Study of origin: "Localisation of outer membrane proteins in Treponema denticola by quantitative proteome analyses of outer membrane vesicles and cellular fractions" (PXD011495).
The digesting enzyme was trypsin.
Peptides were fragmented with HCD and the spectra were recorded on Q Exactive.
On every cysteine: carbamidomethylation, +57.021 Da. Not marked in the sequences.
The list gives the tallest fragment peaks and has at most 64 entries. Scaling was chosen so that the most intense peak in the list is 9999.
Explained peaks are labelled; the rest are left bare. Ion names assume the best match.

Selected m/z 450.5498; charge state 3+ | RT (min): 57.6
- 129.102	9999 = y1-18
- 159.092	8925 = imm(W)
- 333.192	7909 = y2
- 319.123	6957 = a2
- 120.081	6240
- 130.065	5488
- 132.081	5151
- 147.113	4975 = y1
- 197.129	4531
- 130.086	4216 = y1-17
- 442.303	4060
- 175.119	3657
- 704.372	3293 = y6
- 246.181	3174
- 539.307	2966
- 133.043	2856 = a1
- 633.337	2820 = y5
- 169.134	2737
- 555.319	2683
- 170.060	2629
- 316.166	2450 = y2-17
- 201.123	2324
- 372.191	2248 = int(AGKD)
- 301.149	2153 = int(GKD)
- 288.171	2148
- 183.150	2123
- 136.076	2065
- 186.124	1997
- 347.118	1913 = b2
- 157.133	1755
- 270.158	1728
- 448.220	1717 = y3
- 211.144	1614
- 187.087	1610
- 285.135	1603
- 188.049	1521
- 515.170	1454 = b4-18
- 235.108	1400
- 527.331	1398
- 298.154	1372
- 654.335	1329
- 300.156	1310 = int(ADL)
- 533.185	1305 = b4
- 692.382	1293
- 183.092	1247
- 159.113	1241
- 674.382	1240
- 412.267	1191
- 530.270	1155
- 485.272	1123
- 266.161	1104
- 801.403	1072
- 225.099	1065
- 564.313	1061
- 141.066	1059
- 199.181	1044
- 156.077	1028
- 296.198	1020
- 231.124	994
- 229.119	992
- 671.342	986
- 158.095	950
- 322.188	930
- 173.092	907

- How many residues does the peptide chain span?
  It has 11 residues.

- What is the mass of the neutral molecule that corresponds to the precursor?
  A neutral mass of 1348.628 Da follows from (m/z − 1.00728) × 3.

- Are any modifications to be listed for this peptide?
  Modifications to report: none.

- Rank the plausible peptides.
  CWADLAGKDWK
Assignment confidence: very high, 99%

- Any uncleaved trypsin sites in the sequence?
  Yes, 1; the enzyme did not cut after K8.

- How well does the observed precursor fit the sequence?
  The theoretical m/z is 450.5484, which gives an error of +3.1 ppm.

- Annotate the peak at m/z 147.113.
  Assignment for m/z 147.113: y1, i.e. the last residue (K), charge 1+.

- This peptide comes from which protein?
  Methionine--tRNA ligase (metG, Q73NT9), residues 268 to 278.